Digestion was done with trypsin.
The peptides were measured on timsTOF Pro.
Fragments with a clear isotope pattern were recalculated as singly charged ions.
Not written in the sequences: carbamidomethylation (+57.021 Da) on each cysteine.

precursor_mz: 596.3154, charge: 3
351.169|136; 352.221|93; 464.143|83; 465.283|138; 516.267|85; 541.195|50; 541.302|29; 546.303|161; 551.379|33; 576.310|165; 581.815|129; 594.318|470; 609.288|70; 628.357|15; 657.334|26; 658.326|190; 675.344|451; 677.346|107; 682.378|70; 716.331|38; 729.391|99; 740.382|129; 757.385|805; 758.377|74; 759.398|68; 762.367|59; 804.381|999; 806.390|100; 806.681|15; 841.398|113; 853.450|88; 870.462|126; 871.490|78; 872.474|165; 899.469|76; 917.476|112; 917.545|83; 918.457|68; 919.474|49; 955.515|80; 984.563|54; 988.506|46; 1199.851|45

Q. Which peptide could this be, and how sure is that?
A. HTLLEYLLEEGNLSR
How sure: very strong

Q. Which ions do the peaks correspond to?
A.
| m/z | ion |
|---|---|
| 465.28 | b4 |
| 546.30 | y5 |
| 576.31 | b5-18 |
| 594.32 | b5 |
| 657.33 | y6-18 |
| 658.33 | y6-17 |
| 675.34 | y6 |
| 729.39 | a6 |
| 757.39 | b6 |
| 804.38 | y7 |
| 870.46 | b7 |
| 899.47 | y8-18 |
| 917.48 | y8 |

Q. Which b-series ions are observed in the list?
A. b4, b5, b6 and b7.

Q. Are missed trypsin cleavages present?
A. Missed sites: 0.

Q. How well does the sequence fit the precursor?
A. The m/z calculates to 596.3160, so the error is -1.0 ppm.